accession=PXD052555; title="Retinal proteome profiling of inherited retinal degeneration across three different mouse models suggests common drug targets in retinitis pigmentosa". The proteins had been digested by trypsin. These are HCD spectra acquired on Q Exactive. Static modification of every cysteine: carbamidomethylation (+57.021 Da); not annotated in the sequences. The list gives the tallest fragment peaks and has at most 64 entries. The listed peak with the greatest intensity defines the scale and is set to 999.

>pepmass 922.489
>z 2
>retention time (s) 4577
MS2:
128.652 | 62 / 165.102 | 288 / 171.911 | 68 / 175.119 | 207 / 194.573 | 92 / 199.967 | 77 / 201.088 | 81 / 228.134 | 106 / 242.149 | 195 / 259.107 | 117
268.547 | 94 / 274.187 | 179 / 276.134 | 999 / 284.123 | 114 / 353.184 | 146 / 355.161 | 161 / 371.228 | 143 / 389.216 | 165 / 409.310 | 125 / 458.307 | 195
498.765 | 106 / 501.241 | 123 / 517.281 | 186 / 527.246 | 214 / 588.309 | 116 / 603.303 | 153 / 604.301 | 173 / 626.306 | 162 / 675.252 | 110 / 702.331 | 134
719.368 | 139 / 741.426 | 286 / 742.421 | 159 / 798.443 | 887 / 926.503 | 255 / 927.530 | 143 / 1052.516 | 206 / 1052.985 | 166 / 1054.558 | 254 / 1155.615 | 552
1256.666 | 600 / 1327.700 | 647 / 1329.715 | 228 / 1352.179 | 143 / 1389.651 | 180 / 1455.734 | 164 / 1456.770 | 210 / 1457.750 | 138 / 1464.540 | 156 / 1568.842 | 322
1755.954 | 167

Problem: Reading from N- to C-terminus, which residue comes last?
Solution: Arginine (R).

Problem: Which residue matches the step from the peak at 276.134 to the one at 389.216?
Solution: Spacing 113.082 -> leucine or isoleucine (L/I), residue mass 113.084.

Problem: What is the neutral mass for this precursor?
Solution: 1842.963 Da = 2 × (m/z − 1.00728).

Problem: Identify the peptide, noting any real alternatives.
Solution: FQLQATTQQGPGEAIVR
Chance of being right: 99%
Not ruled out: none found

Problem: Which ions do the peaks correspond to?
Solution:
y1 175.12
y2 274.19
y4 458.31
y7 741.43
y8 798.44
y9 926.50
y10 1054.56
y11 1155.62
y12 1256.67
y13 1327.70
y14 1455.73
y15 1568.84
b2 276.13
b3 389.22
b4 517.28
b5 588.31
y14-H2O(2+) 719.37
b2-NH3 259.11
int. EA 201.09
int. QL 242.15
int. PGE 284.12
int. PGEA 355.16

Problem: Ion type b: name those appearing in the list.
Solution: b2, b3, b4 and b5.

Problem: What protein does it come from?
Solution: Neural cell adhesion molecule L1 (L1cam, Q6PGJ3), residues 990 to 1006.